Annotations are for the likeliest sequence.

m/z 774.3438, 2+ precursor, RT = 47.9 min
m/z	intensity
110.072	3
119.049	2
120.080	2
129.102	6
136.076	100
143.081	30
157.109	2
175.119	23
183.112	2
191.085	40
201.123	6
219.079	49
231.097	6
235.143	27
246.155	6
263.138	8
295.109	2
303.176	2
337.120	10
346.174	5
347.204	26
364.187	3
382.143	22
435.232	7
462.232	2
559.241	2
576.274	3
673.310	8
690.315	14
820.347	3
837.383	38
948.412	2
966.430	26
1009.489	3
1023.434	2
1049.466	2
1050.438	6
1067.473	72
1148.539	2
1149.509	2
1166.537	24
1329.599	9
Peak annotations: 175.119 [y1 +R] | 246.155 [y2 +A] | 347.204 [y3 +T] | 462.232 [y4 +D] | 576.274 [y5 +N] | 690.315 [y6 +N] | 837.383 [y7 +F] | 966.430 [y8 +E] | 1067.473 [y9 +T] | 1166.537 [y10 +V] | 1329.599 [y11 +Y] | 219.079 [b2 +SM] | 382.143 [b3 +Y] | 157.109 [y1-H2O] | 559.241 [y5-NH3] | 820.347 [y7-NH3] | 948.412 [y8-H2O] | 1049.466 [y9-H2O] | 1050.438 [y9-NH3] | 1148.539 [y10-H2O] | 1149.509 [y10-NH3] | 191.085 [a2] | 183.112 [int(VT-H2O)] | 201.123 [int(VT)] | 231.097 [int(TE)] | 235.143 [int(YV-CO)] | 263.138 [int(YV)] | 295.109 [int(MY)] | 346.174 [int(YVT-H2O)] | 364.187 [int(YVT)] | 120.080 [imm F] | 136.076 [imm Y]
Proposed peptide: SMYVTEFNNDTAR
How sure: near certain
Runners-up: n/a
Mods: none
Molecular formula: C65H98N18O24S
Precursor error: +0.5 ppm
Intensity explained: 88%
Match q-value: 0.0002
Order not fixed by the main ion series: S1-M2

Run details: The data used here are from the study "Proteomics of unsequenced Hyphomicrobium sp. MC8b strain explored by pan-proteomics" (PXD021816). Source species: Hyphomicrobium sp. MC8b. Conditions of this sample: strain: MC8b; material: cells; medium: mineral minimal medium; time: exponential phase; genome: PRJEB40967. Protease for the digest: trypsin. The peptides were measured on Q Exactive HF.